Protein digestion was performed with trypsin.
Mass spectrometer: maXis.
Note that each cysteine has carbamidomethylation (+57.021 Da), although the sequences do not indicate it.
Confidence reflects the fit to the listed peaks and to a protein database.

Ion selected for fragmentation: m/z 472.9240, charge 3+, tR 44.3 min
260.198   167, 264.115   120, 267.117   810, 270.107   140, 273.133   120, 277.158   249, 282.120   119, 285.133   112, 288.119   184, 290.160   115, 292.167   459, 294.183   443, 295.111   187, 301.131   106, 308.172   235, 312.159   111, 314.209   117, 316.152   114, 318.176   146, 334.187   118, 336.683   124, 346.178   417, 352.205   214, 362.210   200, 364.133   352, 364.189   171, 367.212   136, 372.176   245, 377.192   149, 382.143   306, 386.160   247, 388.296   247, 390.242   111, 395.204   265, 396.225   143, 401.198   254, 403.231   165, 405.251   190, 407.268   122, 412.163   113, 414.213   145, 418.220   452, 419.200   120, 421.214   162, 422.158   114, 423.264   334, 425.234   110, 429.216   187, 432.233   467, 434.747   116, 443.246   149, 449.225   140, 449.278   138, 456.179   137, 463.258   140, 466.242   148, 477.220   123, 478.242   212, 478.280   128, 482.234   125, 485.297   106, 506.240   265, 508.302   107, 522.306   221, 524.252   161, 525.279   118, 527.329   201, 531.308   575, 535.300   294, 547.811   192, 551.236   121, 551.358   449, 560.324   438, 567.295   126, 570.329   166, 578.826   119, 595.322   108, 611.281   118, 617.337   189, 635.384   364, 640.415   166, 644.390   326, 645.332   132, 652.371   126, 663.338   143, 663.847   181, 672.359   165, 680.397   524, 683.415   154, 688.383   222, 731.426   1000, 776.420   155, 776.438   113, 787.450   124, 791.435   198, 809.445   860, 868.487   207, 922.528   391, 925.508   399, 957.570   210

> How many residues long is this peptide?
A total of 11 residues.

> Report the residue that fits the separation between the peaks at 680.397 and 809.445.
Measured gap 129.048 versus residue mass 129.043: a match to glutamate (E).

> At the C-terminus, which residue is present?
The residue is lysine (K).

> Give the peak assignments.
y2	260.198
a2	267.117
b2	295.111
internal SLI	314.209
internal YSL-H2O	346.178
b3-H2O	364.133
internal YSL	364.189
internal IEE	372.176
b3	382.143
y3	388.296
y6-H2O++	396.225
internal YKL	405.251
internal EEY	422.158
b4-H2O	477.220
y4	551.358
y5	680.397
y6-H2O	791.435
y6	809.445
y7	922.528

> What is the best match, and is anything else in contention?
MYSLIEEYKLK (almost certain, 99%)

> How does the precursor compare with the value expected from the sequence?
By calculation the m/z is 472.9196, which means an error of +9.3 ppm.

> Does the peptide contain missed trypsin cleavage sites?
No cut occurred after K9, so the count is 1.

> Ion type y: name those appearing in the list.
y2, y3, y4, y5, y6 and y7.